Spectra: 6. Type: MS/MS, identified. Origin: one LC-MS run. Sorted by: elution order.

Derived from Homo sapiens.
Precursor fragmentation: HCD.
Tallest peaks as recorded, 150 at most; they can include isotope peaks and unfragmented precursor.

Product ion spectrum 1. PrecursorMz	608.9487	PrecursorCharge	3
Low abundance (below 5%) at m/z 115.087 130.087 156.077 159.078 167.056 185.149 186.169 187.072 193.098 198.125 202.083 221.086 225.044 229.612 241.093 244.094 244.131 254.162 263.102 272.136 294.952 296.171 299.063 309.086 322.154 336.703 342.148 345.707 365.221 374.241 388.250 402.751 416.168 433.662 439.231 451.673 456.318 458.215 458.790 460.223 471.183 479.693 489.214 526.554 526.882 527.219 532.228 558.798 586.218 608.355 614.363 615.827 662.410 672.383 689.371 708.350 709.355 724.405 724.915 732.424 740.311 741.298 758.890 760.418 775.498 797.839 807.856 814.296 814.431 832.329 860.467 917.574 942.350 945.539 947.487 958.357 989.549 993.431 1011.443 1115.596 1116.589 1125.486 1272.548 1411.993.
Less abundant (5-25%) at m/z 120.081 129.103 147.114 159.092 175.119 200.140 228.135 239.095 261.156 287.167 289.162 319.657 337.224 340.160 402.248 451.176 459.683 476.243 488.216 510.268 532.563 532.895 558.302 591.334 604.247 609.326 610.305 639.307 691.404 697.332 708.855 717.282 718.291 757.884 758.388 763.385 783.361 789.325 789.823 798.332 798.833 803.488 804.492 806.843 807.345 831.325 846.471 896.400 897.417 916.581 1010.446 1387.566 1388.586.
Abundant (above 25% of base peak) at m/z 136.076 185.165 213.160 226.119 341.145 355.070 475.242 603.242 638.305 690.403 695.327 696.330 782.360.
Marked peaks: y1 at 175.119, y2 at 289.162, y3 at 475.242, y4 at 638.305, y4^2 at 319.657, y5 at 695.327, y6 at 782.360, y7 at 896.400, y8 at 1010.446, y10 at 1272.548, y11 at 1387.566, y13^2 at 806.843, b2 at 213.160, y2-17 at 272.136, y3-17 at 458.215, y3-17^2 at 229.612, y13-18^2 at 797.839, y13-17^2 at 798.332, a2 at 185.165, PQ-28 internal at 198.125, NS internal at 202.083, PQ internal at 226.119, QD internal at 244.094, DF internal at 263.102, PQD internal at 341.145, PQDF internal at 488.216, PQDFD internal at 603.242, PQDFDN internal at 717.282, Imm-F at 120.081, Imm-Y at 136.076, Imm-W at 159.092, a2 13C at 186.169, PQD internal 13C at 342.148, y3 13C at 476.243, PQDFD internal 13C at 604.247, y4 13C at 639.307, y5 13C at 696.330, y5 13C2 at 697.332, PQDFDN internal 13C at 718.291, y6 13C at 783.361, y13-17^2 13C at 798.833, y13^2 13C at 807.345, y8 13C at 1011.443
Peptide candidates:
#1 IVPQDFDNNSGYWNR - confident

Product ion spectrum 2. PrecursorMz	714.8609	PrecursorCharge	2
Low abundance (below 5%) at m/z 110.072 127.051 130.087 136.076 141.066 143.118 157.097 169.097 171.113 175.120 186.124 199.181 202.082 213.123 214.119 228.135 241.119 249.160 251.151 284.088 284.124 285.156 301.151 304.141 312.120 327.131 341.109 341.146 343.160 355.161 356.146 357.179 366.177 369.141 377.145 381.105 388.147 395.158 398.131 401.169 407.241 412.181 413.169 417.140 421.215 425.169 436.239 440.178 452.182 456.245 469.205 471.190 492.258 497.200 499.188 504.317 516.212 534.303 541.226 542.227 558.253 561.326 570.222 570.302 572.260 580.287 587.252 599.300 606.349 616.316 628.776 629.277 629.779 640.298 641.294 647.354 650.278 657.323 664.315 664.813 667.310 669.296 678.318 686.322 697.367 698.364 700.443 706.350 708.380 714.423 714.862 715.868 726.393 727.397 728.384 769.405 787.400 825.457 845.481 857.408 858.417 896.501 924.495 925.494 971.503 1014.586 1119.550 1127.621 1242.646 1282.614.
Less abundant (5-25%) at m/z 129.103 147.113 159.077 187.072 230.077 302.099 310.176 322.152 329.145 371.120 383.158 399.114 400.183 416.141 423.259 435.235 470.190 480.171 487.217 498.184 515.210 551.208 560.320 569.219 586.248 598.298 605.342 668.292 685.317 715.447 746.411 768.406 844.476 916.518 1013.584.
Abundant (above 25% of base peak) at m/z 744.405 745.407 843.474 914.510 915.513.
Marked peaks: y1 at 147.113, y2 at 310.176, y3 at 423.259, y4 at 560.320, y5 at 647.354, y6 at 744.405, y7 at 843.474, y8 at 914.510, y9 at 1013.584, y10 at 1127.621, y11 at 1242.646, b2 at 187.072, b3 at 302.099, b4 at 416.141, b5 at 515.210, b6 at 586.248, b7 at 685.317, b11 at 1119.550, b12 at 1282.614, y1-18 at 129.103, y1-17 at 130.087, y6-18 at 726.393, y7-18 at 825.457, y8-18 at 896.501, b3-18 at 284.088, b4-18 at 398.131, b4-17 at 399.114, b5-18 at 497.200, b5-17 at 498.184, b6-17 at 569.219, b7-18 at 667.310, b7-17 at 668.292, a2 at 159.077, a4 at 388.147, a5 at 487.217, a6 at 558.253, a7 at 657.323, p-17^2 at 706.350, p^2 at 714.862, VA-28 internal at 143.118, VA internal at 171.113, NV-28 internal at 186.124, DN-28 internal at 202.082, NV internal at 214.119, DN internal at 230.077, HL internal at 251.151, NVA internal at 285.156, PSH-18 internal at 304.141, PSH internal at 322.152, DNV internal at 329.145, DNVA internal at 400.183, PSHL internal at 435.235, PSHLY internal at 598.298, Imm-H at 110.072, Imm-Y at 136.076, b4 13C at 417.140, PSHL internal 13C at 436.239, b5-17 13C at 499.188, b5 13C at 516.212, y4 13C at 561.326, b6-17 13C at 570.222, b6 13C at 587.252, PSHLY internal 13C at 599.300, b7-17 13C at 669.296, b7 13C at 686.322, y6-18 13C at 727.397, y6 13C at 745.407, y6 13C2 at 746.411, y7 13C at 844.476, y7 13C2 at 845.481, y8 13C at 915.513, y8 13C2 at 916.518, y9 13C at 1014.586
Peptide candidates:
#1 GEDNVAVPSHLYK - confident

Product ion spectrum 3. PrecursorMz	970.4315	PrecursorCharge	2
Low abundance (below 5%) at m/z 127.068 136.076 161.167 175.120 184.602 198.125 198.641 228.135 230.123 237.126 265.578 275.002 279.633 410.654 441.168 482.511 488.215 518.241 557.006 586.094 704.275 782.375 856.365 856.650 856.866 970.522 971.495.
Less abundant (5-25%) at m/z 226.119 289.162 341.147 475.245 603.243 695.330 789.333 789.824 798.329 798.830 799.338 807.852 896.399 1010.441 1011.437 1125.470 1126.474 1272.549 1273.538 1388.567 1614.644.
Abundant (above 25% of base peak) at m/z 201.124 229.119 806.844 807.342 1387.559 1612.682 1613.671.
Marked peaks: y1 at 175.120, y2 at 289.162, y3 at 475.245, y5 at 695.330, y6 at 782.375, y7 at 896.399, y8 at 1010.441, y9 at 1125.470, y10 at 1272.549, y11 at 1387.559, y13 at 1612.682, y13^2 at 806.844, y14^2 at 856.365, b2 at 229.119, y13-17^2 at 798.329, a2 at 201.124, PQ-28 internal at 198.125, PQ internal at 226.119, PQD internal at 341.147, PQDF internal at 488.215, PQDFD internal at 603.243, Imm-Y at 136.076, b2 13C at 230.123, y13-17^2 13C at 798.830, y13-17^2 13C2 at 799.338, y13^2 13C at 807.342, y14^2 13C at 856.866, y8 13C at 1011.437, y9 13C at 1126.474, y11 13C at 1388.567
Peptide candidates:
#1 N(deam)IVPQDFDNNSGYWNR - confident

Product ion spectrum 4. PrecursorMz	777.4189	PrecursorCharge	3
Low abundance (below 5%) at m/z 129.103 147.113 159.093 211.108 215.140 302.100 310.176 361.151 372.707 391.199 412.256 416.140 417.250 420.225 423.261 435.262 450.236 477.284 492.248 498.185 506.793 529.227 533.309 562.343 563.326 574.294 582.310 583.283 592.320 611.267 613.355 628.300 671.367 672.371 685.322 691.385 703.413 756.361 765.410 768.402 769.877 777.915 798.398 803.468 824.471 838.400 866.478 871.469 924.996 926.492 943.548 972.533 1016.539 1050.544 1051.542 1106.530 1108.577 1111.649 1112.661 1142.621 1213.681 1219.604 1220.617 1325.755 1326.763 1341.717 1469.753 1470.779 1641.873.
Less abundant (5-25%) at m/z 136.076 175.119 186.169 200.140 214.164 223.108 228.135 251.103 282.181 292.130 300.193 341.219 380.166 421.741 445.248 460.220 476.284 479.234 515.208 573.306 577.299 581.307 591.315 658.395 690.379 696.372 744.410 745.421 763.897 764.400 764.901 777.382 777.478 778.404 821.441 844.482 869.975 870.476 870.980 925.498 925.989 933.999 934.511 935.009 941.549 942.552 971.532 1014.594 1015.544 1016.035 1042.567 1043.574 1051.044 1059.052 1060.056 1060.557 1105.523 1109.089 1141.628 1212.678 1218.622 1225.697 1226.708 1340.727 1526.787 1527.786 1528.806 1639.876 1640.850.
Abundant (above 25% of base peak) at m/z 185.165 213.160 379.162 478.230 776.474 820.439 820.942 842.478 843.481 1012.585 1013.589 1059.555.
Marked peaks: y10 at 1112.661, y12^2 at 671.367, y13 at 1470.779, y15 at 1640.850, y19^2 at 1059.555, y20^2 at 1109.089, b2 at 213.160, b3 at 300.193, b5 at 591.315, b6 at 690.379, b7 at 803.468, b11 at 1218.622, y17-18^2 at 925.498, y19-18^2 at 1050.544, y19-17^2 at 1051.044, b3-18 at 282.181, b4-18 at 445.248, b5-18 at 573.306, b5-17 at 574.294, b6-18 at 672.371, b8-18 at 842.478, b9-18 at 971.532, b14-18 at 1469.753, a2 at 185.165, GED internal at 302.100, QVI internal at 341.219, SYQ-18 internal at 361.151, SYQ internal at 379.162, YQV internal at 391.199, VSYQ internal at 478.230, Imm-Y at 136.076, a2 13C at 186.169, b2 13C at 214.164, SYQ internal 13C at 380.166, VSYQ internal 13C at 479.234, b5 13C at 592.320, b6 13C at 691.385, b8-18 13C at 843.481, b8-18 13C2 at 844.482, b9-18 13C at 972.533, y19-17^2 13C at 1051.542, y19^2 13C at 1060.056, y19^2 13C2 at 1060.557
Peptide candidates:
#1 IVSYQVIGEDNVAVPSHLYKV - probable

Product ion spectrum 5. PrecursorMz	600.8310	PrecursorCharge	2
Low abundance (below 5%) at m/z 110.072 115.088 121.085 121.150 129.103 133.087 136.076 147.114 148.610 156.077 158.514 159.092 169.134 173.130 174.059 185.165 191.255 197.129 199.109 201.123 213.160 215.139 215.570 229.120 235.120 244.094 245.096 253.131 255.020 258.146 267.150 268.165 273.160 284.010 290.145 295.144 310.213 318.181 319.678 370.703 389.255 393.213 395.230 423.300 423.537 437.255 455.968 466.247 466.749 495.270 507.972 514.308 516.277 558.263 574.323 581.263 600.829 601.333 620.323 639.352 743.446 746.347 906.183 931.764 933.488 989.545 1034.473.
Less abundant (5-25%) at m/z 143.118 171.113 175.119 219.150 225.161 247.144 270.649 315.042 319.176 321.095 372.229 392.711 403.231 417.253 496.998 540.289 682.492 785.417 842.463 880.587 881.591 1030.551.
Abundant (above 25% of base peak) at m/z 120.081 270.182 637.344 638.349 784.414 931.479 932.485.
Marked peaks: y1 at 175.119, y2 at 290.145, y3 at 403.231, y4 at 540.289, y5 at 637.344, y5^2 at 319.176, y6 at 784.414, y6^2 at 392.711, y7 at 931.479, y7^2 at 466.247, y8 at 1030.551, b2 at 171.113, b3 at 270.182, b4 at 417.253, y5-17 at 620.323, a2 at 143.118, a4 at 389.255, p^2 at 600.829, LV-28 internal at 185.165, LD-28 internal at 201.123, LV internal at 213.160, VF-28 internal at 219.150, LD internal at 229.120, PH internal at 235.120, VF internal at 247.144, FF-28 internal at 267.150, FF internal at 295.144, FPHL internal at 495.270, Imm-H at 110.072, Imm-F at 120.081, Imm-F 13C at 121.085, y5^2 13C at 319.678, y6^2 13C at 393.213, y7^2 13C at 466.749, y5 13C at 638.349, y5 13C2 at 639.352, y6 13C at 785.417, y7 13C at 932.485, y7 13C2 at 933.488
Peptide candidates:
#1 GLVFFPHLDR - confident

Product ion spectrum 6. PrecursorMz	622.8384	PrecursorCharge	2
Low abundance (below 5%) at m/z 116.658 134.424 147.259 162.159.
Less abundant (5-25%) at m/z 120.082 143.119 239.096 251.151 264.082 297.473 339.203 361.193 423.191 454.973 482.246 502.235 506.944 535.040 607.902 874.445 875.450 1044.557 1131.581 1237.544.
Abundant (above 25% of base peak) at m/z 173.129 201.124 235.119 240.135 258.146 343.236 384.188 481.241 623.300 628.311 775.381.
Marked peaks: y3 at 384.188, y4 at 481.241, y5 at 628.311, y6 at 775.381, y7 at 874.445, y9 at 1044.557, y10 at 1131.581, b2 at 201.124, b3 at 258.146, b3-18 at 240.135, a2 at 173.129, PH internal at 235.119, HL internal at 251.151, Imm-F at 120.082, y4 13C at 482.246
Peptide candidates:
#1 LSGLVFFPHLD - confident